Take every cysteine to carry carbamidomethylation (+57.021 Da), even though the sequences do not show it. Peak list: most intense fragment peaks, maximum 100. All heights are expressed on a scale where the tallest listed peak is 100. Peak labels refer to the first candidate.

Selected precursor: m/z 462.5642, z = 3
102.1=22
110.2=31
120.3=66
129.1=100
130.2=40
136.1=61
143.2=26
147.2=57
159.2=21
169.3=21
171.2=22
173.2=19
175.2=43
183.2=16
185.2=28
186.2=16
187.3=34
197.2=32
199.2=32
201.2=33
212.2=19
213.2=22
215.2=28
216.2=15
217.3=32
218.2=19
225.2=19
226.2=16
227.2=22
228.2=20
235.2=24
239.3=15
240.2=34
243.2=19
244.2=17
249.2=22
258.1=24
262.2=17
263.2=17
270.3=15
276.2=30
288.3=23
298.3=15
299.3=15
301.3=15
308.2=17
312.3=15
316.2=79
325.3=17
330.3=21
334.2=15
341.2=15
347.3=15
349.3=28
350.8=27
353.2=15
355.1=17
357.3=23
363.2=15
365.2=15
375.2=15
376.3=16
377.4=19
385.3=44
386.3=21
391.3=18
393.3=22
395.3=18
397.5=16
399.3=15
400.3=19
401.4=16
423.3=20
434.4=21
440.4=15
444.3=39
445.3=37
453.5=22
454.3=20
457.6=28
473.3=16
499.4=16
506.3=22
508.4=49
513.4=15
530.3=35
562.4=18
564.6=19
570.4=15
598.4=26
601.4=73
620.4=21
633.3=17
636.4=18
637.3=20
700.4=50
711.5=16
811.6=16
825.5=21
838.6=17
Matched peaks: y1 +R at 175.2 | y2 +W(diox) at 393.3 | y2++ at 197.2 | y3 +H at 530.3 | y4 +A at 601.4 | y5 +V at 700.4 | y5++ at 350.8 | y6++ +V at 400.3 | y8++ +TD at 508.4 | b2 +EQ at 258.1 | a1 at 102.1 | immonium H at 110.2
Call: EQLTDVVAHW(diox)R
How sure: 90%
Modified residues: dioxidation on W10
Formula: C60H92N18O20
Monoisotopic mass: 1384.6735 Da
Explained intensity: 17%
Backbone bonds with an ion: 8 of 10
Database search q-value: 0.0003
Measured neutral mass: 1384.671 Da

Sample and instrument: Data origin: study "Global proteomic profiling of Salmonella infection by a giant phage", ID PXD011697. Sample details: organism: Salmonella enterica serovar Typhimurium; material: cells; medium: M9CA medium with glucose. Digestion enzyme: trypsin. Acquired on Orbitrap Fusion Lumos. Fragment m/z values are accurate only to about 0.5.